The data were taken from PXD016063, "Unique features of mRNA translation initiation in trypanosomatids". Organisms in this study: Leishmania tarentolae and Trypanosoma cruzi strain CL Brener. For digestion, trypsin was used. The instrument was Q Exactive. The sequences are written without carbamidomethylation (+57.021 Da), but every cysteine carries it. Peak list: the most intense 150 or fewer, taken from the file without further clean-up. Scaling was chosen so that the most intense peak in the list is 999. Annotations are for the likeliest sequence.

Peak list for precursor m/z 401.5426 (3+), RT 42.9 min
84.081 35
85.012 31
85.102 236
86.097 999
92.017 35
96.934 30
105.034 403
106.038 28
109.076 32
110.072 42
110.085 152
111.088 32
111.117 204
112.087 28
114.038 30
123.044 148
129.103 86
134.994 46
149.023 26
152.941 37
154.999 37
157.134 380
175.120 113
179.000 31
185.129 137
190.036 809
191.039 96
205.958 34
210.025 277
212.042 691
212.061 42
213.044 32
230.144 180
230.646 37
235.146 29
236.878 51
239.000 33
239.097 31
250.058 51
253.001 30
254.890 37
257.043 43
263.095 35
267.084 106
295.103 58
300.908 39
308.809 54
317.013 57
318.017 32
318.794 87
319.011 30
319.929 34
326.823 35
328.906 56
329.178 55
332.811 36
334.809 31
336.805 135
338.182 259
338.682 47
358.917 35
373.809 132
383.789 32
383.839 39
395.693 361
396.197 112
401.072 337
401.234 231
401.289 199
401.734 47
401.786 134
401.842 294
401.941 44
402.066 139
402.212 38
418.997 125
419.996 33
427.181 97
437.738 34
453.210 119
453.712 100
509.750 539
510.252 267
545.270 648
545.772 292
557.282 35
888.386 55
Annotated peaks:
y1: 175.120
y3^2: 230.144
y5^2: 338.182
y6^2: 395.693
y7^2: 453.210
y8^2: 509.750
y9^2: 545.270
b2: 185.129
y4-NH3: 557.282
y5-H2O^2: 329.178
y7-NH3: 888.386
a2: 157.134
imm L/I: 86.097
imm R-NH3: 112.087
y3^2 13C: 230.646
y5^2 13C: 338.682
y6^2 13C: 396.197
y7^2 13C: 453.712
y8^2 13C: 510.252
y9^2 13C: 545.772
Top hit: LALDDTDRQR, high, 99%
Molecular formula: C48H83N17O19
Error: +0.7 ppm
Backbone bonds with an ion: 7 of 9
Precursor neutral mass: 1201.606 Da
Residues the ladder does not order: T6-D7, R8-Q9